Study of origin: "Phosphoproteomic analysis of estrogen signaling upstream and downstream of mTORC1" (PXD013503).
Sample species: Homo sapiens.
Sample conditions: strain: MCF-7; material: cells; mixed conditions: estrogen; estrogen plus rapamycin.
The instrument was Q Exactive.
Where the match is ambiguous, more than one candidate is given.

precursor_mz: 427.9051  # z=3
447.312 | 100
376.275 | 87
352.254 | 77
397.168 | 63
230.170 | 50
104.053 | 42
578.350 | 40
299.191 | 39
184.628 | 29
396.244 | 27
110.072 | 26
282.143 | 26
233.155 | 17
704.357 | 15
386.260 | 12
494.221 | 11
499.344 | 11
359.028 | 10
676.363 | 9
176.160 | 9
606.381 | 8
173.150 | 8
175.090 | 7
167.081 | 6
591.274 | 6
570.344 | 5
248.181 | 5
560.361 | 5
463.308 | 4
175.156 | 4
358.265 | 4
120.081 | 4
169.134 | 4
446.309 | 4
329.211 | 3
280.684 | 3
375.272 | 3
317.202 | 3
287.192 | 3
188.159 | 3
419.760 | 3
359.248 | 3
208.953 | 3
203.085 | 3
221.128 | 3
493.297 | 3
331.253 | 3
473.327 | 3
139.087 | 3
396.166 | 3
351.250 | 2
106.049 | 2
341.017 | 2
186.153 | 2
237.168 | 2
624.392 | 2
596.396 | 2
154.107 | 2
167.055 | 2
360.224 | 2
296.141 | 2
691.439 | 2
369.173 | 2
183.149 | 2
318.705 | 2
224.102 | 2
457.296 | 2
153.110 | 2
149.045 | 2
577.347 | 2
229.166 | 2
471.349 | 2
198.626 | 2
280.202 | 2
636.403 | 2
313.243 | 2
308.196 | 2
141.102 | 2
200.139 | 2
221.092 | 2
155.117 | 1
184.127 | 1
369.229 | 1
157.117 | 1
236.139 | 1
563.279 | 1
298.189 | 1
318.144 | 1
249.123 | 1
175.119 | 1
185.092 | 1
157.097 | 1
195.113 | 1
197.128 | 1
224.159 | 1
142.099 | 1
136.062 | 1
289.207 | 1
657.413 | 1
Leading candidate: [TMT6plex]-S[Phospho]PPLMAK[TMT6plex]
Certainty: 0.99
Elemental formula: C49[13C]8H99N10[15N]2O16PS | Theoretical neutral mass: 1280.6969 Da | Precursor error: -2.7 ppm | Intensity explained: 54% | From protein: DENN domain-containing protein 4C (DENND4C, Q5VZ89) | Organism: Homo sapiens | Measured neutral mass: 1280.693 Da | Order not shown by the fragments: none
Peak identities:
m/z 376.28: y(1) +K[TMT6plex]
m/z 447.31: y(2) +A
m/z 224.16: y(2)++
m/z 578.35: y(3) +M
m/z 691.44: y(4) +L
m/z 397.17: b(1) +[TMT6plex]-S[Phospho]
m/z 494.22: b(2) +P
m/z 591.27: b(3) +P
m/z 704.36: b(4) +L
m/z 358.27: y(1)-H2O
m/z 359.25: y(1)-NH3
m/z 396.24: b(2)-H3PO4
m/z 493.30: b(3)-H3PO4
m/z 606.38: b(4)-H3PO4
m/z 369.17: a(1)
m/z 563.28: a(3)
m/z 676.36: a(4)
m/z 175.09: int MA-CO
m/z 195.11: int PP
m/z 203.09: int MA
m/z 308.20: int PPL
m/z 104.05: immonium M
m/z 230.17: tag ion